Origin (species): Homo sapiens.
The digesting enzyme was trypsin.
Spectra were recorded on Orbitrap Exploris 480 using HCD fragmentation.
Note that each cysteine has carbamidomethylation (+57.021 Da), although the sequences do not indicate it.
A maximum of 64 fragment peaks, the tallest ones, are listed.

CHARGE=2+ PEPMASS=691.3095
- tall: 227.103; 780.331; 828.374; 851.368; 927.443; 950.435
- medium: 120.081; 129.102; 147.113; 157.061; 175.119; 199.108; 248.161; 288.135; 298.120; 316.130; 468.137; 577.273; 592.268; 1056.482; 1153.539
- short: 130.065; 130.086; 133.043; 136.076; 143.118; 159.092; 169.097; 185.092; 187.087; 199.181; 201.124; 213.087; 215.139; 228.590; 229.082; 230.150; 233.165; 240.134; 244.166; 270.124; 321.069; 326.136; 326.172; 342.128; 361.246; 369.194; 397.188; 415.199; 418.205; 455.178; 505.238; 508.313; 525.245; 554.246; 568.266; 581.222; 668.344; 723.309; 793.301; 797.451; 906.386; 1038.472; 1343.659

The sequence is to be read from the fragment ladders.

Precursor: m/z 691.3095; charge: 2+; neutral mass: 1380.604 Da.

The y-ion series, read from the C-terminus, with a start of 19.018 (water plus a proton):
y1 147.113: +128.095 = K
y2 248.161: +101.048 = T
y3 361.246: +113.085 = L/I
y4 508.313: +147.067 = F
y5 668.344: +160.031 = C(+57.02)
y6 828.374: +160.030 = C(+57.02)
y7 927.443: +99.069 = V
y8 1056.482: +129.039 = E
y9 1153.539: +97.057 = P
Step from the last y ion to MH+: 228.07 = perhaps N + N

b ions in order from the N-terminus, measured from a proton (1.007):
b2 229.082: +228.075 = maybe M + P, or N + N; order not shown
b3 326.136: +97.054 = P
b4 455.178: +129.042 = E
b5 554.246: +99.068 = V

Combined: [228.075]PEVCCFLTK. These steps give only the mass of each gap. Mass does not tell L from I, so L stands for either.

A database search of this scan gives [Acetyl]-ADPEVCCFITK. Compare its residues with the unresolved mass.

228.075: [Acetyl]-AD, 228.075 by calculation
Peptide mass: 1380.605 Da (calculated).

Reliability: secure, 99%
Identified fragments: 120.08: imm(F), 129.10: y1-H2O, 130.09: y1-NH3, 133.04: imm(C(cam)), 147.11: y1, 229.08: b2, 230.15: y2-H2O, 248.16: y2, 326.14: b3, 326.17: internal-PEV, 342.13: internal-DPE, 361.25: y3, 455.18: b4, 468.14: internal-CCF, 508.31: y4, 554.25: b5, 568.27: y9-H2O++, 577.27: y9++, 581.22: internal-CCFI, 668.34: y5, 793.30: internal-PEVCCF, 828.37: y6, 927.44: y7, 1038.47: y8-H2O, 1056.48: y8, 1153.54: y9